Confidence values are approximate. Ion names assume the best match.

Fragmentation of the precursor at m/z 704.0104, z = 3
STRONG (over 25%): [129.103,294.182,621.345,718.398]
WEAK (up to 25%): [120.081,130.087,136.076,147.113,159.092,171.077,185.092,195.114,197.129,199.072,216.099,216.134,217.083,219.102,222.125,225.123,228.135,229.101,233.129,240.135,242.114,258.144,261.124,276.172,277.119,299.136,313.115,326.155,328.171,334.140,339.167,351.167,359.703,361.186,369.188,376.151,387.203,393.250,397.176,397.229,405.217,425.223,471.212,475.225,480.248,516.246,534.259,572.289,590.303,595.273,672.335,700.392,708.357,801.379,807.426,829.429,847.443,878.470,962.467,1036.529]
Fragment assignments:
y1: 147.113
y2: 294.182
y3: 393.250
y3(2+): 197.129
y5: 621.345
y6: 718.398
y6(2+): 359.703
y7: 847.443
y8: 962.467
b2: 258.144
b3: 405.217
b4: 534.259
y1-18: 129.103
y1-17: 130.087
y2-18: 276.172
y7-18: 829.429
b2-18: 240.135
b3-18: 387.203
b4-18: 516.246
b6-18: 672.335
b7-18: 801.379
int. PP: 195.114
int. N[Deamidated]T-18: 199.072
int. N[Deamidated]T: 217.083
int. PM: 229.101
int. FE: 277.119
int. PPM: 326.155
int. PMV: 328.171
int. FEG: 334.140
int. PPMV: 425.223
int. PPMVF: 572.289
Imm-F: 120.081
Hits:
* EKFEGVELN[Deamidated]TDEPPMVFK (0.85)
* EKFEGVELNTDEPPMVFK isolated at M+1 (0.15)
Mods: deamidation on N9 | Chemical formula: C95H144N20O32S | Error: +5.6 ppm | Explained intensity: 61% | Cleavages seen: 10 of 17 | Protein match: Ubiquitin carboxyl-terminal hydrolase 14 (USP14, P54578) | Location: 13-30 | Residues whose order the peaks leave open: E1-K2, G5-T10, P14-M15

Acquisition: Source organism: Homo sapiens. The digesting enzyme was trypsin. Peptides were fragmented with HCD.